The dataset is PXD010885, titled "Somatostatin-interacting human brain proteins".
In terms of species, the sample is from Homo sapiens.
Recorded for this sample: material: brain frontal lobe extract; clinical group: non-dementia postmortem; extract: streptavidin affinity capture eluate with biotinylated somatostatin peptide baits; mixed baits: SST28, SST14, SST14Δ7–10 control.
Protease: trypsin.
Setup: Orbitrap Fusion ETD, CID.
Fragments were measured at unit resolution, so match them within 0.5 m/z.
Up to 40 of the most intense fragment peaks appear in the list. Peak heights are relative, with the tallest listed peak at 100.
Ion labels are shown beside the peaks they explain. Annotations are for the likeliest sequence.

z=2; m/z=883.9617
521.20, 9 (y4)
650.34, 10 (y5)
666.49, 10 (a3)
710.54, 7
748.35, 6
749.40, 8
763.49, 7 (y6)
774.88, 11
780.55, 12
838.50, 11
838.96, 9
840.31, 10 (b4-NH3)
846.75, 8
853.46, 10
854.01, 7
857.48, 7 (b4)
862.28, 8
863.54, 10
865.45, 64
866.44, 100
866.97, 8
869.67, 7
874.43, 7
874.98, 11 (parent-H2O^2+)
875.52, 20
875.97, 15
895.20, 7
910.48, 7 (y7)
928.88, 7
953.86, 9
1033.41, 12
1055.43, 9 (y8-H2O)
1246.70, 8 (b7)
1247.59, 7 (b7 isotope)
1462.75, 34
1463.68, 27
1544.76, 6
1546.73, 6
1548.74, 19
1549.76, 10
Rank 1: K(+304.21)NFYFLEMNTR (prob. 0.80) / something unlisted (prob. 0.20)